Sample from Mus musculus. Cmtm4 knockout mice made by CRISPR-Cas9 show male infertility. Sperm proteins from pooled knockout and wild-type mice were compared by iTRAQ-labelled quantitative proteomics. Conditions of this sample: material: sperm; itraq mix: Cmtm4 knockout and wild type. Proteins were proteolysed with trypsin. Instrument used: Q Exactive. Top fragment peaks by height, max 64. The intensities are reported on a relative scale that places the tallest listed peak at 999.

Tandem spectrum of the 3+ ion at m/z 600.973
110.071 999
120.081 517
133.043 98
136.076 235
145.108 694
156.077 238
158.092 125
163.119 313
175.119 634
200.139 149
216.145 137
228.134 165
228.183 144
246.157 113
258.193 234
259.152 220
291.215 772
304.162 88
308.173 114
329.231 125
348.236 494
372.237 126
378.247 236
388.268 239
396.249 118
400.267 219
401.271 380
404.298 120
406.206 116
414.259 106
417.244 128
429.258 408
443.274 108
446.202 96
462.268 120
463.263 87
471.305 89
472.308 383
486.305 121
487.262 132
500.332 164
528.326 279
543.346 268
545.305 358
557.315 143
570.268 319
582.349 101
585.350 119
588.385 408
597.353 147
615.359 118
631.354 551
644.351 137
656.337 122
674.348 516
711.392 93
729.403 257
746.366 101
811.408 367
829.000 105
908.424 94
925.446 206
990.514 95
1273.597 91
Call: [iTRAQ4plex]-NLGVSNFNHEQLER
Confidence in the match: confident
Other contenders: none
Modified residues: an iTRAQ 4-plex tag on the N-terminus; Intensity explained: 46%; Backbone bonds with an ion: 13 of 13; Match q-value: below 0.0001; Neutral mass: 1799.897 Da
Annotation: immonium H at 110.071, immonium F at 120.081, cleaved tag at 145.108, y1-NH3 at 158.092, y1 at 175.119, b1 at 259.152, y2 at 304.162, b2 at 372.237, y6++ at 406.206, y3 at 417.244, b3 at 429.258, a4 at 500.332, b4 at 528.326, y4 at 545.305, b5-H2O at 597.353, b5 at 615.359, y5-H2O at 656.337, y5 at 674.348, b6-H2O at 711.392, b6 at 729.403, y6 at 811.408, y7-NH3 at 908.424, y7 at 925.446, b8 at 990.514, y10 at 1273.597